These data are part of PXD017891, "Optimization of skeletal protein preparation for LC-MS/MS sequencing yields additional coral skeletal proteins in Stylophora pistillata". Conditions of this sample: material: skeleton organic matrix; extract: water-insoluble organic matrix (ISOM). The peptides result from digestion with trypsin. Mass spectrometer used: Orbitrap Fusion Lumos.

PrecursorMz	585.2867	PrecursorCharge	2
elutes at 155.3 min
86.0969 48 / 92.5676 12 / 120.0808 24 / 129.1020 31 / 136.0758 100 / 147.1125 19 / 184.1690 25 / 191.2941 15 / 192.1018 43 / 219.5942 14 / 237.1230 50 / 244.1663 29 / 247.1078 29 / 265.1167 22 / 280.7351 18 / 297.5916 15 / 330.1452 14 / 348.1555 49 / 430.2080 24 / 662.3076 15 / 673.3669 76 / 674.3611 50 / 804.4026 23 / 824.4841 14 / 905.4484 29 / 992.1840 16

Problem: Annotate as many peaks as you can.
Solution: 147.11 is y1+; 244.17 is y2+; 673.37 is y6+; 804.40 is y7+; 905.45 is y8+; 265.12 is b2+; 129.10 is y1-H2O+; 247.11 is b2-H2O+; 348.16 is b3-H2O+; 237.12 is a2+; 330.15 is TMP internal; 430.21 is PQGF internal; 120.08 is immonium F; 136.08 is immonium Y

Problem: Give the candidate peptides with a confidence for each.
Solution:
1. YTTMPQGFPK, almost certain, 99%

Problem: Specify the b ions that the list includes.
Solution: b2.